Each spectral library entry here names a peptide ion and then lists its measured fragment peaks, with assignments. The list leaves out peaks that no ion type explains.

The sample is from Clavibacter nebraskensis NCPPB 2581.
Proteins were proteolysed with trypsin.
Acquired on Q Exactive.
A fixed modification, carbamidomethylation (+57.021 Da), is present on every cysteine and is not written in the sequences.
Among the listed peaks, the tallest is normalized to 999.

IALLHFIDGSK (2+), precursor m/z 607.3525
84.081 11 immonium K-17
86.097 59 immonium L/I
110.071 28 immonium H
129.102 18 y1-18
130.085 13 y1-17
147.112 19 y1
157.133 49 a2
185.128 151 b2
234.144 14 y2
251.148 28 LH internal
285.134 35 HF internal
291.166 116 y3
298.211 156 b3
364.230 22 LLH internal
398.217 31 LHF internal
402.204 150 y7(2+)
406.191 120 y4
458.746 49 y8(2+)
511.302 45 LLHF internal
513.242 169 HFID internal
515.291 82 y9(2+)
519.274 168 y5
550.810 89 y10(2+)
666.343 679 y6
785.398 96 y7-18
803.401 999 y7
916.481 623 y8
Posterior probability: 99%

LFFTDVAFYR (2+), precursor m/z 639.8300
120.081 60 immonium F
136.076 11 immonium Y
233.165 108 a2
261.159 53 b2
338.181 11 y2
364.149 10 FTD internal
485.250 26 y3
556.287 119 y4
655.355 267 y5
770.380 300 y6
871.429 497 y7
1000.477 55 y8-18
1018.497 999 y8
Posterior probability: 99%

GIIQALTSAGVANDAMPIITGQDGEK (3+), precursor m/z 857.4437
211.144 10 PI internal
301.114 16 AND internal
483.294 18 b5
529.281 50 y10(2+)
596.378 27 b6
615.278 13 y6-18
633.282 78 y6
697.420 22 b7
716.321 36 y7-18
734.331 183 y7
829.410 31 y8-18
837.480 19 b9-18
847.415 234 y8
855.490 10 b9
912.514 34 b10
960.493 61 y9
1011.582 14 b11
1039.535 38 y10-18
1057.552 999 y10
1188.590 124 y11
1259.634 62 y12
1559.729 57 y15
Posterior probability: 99%